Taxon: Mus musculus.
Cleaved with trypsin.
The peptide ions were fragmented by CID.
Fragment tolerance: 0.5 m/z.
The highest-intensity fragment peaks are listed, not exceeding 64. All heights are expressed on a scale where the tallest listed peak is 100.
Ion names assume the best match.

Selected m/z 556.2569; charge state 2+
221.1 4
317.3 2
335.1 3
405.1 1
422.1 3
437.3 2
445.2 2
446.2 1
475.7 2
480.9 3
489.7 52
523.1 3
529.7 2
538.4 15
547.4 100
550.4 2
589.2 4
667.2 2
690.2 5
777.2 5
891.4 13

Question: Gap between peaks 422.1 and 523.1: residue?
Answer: With a residue mass of 101.0, threonine (T) matches the gap of 101.0.

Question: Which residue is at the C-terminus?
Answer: Aspartate, D.

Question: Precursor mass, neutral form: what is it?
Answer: The expression (m/z − 1.00728) × 2 evaluates to 1110.499 Da.

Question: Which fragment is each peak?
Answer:
221.1  y2
335.1  y3
422.1  y4
523.1  y5
445.2  b2
589.2  b4
690.2  b5
891.4  b7
405.1  y4-NH3
547.4  prec-H2O^2+

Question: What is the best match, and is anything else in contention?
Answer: [TMT6plex]-SQGSTSNSD
How sure: very strong